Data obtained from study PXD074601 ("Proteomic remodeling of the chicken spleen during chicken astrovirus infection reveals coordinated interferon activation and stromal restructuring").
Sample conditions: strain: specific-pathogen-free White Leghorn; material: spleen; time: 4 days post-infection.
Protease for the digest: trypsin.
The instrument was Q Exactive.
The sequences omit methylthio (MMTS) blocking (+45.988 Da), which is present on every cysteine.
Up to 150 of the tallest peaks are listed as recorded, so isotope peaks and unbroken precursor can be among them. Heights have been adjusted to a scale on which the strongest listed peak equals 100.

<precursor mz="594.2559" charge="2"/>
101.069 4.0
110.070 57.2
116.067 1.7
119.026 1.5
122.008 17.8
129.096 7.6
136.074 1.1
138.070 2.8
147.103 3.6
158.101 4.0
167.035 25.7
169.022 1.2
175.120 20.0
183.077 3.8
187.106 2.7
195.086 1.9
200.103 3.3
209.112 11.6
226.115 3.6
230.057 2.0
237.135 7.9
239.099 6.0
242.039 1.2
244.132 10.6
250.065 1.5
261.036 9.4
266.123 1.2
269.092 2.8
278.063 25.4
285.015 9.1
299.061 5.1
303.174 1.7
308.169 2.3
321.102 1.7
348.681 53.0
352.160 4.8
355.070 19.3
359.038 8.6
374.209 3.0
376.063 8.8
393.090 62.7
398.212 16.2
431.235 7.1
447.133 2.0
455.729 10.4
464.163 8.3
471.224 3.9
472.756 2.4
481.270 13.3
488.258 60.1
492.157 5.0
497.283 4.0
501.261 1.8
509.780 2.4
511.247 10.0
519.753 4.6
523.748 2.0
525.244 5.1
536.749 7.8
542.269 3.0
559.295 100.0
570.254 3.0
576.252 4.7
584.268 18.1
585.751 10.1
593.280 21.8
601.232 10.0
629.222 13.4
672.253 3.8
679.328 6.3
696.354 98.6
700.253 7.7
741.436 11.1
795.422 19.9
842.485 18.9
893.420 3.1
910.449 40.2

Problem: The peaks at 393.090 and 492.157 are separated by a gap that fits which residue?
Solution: With a residue mass of 99.068, valine (V) matches the gap of 99.067.

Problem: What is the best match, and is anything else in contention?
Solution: CQDVHAGGAQR 99%

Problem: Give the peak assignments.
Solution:
ion	m/z
immonium Q	101.069
immonium H	110.070
a1	122.008
y1	175.120
int AQ	200.103
int VH	237.135
a2	250.065
b2-NH3	261.036
int HAG	266.123
b2	278.063
y2	303.174
int VHA	308.169
y7(2+)	348.681
int DVH	352.160
b3-NH3	376.063
b3	393.090
y8(2+)	398.212
y4	431.235
y9(2+)	455.729
a4	464.163
y5	488.258
b4	492.157
y10-NH3(2+)	511.247
y10(2+)	519.753
y6-NH3	542.269
y6	559.295
b5	629.222
y7-NH3	679.328
y7	696.354
b6	700.253
y8	795.422
y9-NH3	893.420
y9	910.449

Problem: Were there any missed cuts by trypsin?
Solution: No.

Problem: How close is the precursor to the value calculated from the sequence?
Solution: +0.1 ppm, based on a calculated m/z of 594.2559.

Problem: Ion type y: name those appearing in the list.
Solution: y1, y2, y4, y5, y6, y7, y8, y9 and y10.